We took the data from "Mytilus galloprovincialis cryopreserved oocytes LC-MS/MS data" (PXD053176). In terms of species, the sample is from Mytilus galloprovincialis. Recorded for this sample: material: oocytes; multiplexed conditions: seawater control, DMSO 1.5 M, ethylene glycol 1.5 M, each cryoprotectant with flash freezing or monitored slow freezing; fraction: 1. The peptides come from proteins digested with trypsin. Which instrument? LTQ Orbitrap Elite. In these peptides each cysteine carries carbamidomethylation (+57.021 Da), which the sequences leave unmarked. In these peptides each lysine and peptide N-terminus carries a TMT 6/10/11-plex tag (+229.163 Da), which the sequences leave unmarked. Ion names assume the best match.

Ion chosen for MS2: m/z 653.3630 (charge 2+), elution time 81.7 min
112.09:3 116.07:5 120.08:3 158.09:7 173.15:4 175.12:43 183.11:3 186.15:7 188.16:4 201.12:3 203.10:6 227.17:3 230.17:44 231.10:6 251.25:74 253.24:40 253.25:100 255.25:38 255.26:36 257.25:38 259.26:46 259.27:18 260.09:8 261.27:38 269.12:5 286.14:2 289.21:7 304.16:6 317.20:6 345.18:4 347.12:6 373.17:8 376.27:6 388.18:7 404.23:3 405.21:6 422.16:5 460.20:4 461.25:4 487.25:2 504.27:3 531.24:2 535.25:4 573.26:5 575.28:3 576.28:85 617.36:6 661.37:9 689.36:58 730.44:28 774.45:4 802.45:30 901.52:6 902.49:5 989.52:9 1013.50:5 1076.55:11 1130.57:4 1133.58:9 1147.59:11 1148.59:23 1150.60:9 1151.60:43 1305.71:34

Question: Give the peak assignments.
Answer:
* 112.09 = imm(R-NH3)
* 158.09 = y1-NH3
* 175.12 = y1
* 230.17 = whole tag
* 260.09 = SGD internal
* 286.14 = GDI internal
* 289.21 = a1
* 304.16 = y2
* 317.20 = b1
* 373.17 = SGDI internal
* 388.18 = y3-NH3
* 404.23 = b2
* 405.21 = y3
* 461.25 = b3
* 487.25 = y4-NH3
* 576.28 = b4
* 617.36 = y5
* 661.37 = a5
* 689.36 = b5
* 730.44 = y6
* 774.45 = a6
* 802.45 = b6
* 901.52 = b7
* 902.49 = y8
* 989.52 = y9
* 1305.71 = parent

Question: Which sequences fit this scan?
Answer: SSGDIIVTER - 0.99

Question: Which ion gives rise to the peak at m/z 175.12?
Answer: The peak at m/z 175.12 is assigned to y1, which represents the last residue (R), charge 1+.

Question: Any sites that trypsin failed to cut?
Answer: None were missed.